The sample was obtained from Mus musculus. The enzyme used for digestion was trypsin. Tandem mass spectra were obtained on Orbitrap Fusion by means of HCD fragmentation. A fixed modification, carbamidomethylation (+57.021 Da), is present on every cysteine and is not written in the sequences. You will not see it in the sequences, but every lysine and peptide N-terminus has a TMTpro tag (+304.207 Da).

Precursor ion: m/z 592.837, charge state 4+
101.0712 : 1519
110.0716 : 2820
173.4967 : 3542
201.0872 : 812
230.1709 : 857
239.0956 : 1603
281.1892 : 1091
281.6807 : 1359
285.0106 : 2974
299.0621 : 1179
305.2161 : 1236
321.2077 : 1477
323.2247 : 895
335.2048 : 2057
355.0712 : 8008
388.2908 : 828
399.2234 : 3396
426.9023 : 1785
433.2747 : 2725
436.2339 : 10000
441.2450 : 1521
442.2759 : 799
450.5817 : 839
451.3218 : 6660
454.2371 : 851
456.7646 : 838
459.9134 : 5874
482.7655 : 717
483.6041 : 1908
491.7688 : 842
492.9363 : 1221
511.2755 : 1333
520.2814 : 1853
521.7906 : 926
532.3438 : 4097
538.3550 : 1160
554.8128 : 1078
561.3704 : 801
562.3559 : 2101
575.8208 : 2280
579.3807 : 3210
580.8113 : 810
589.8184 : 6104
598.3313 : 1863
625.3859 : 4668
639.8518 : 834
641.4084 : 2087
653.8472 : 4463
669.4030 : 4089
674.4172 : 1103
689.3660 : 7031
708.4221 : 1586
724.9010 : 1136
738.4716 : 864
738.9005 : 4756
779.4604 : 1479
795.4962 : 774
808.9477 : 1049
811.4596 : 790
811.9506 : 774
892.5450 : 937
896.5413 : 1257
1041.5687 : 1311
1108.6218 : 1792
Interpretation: QLQHTEHQAVLAEQK
How sure: 99%
Modified residues: only the fixed ones
Molecular formula: C91[13C]14H172N26[15N]4O31
Calculated mass: 2367.3156 Da
Bonds covered: 12 of 14
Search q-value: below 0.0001
Protein match: ATP-binding cassette sub-family C member 5 (Abcc5, Q9R1X5)
Position in protein: 532-546
Observed mass: 2367.319 Da
Residues whose order the peaks leave open: L2-Q3, H4-T5
Fragment ions:
  101.0712 Imm-Q
  110.0716 Imm-H
  201.0872 int. AE
  281.6807 y2-NH3(2+)
  305.2161 tag ion
  433.2747 b1
  436.2339 b8(3+)
  451.3218 y1
  456.7646 b5(2+)
  459.9134 b9(3+)
  492.9363 b10(3+)
  561.3704 y2-H2O
  562.3559 y2-NH3
  579.3807 y2
  580.8113 b7-H2O(2+)
  589.8184 b7(2+)
  653.8472 b8(2+)
  674.4172 b3
  689.3660 b9(2+)
  708.4221 y3
  738.9005 b10(2+)
  779.4604 y4
  892.5450 y5
  1041.5687 b6
Apparently also in the isolation window: QVHPDTGISSK, 3+, precursor 593.01. Ions: b2 532.3438, y2 538.3550, y3 625.3859, b3 669.4030, y4 738.4716, y5 795.4962, y6 896.5413, y8 1108.6218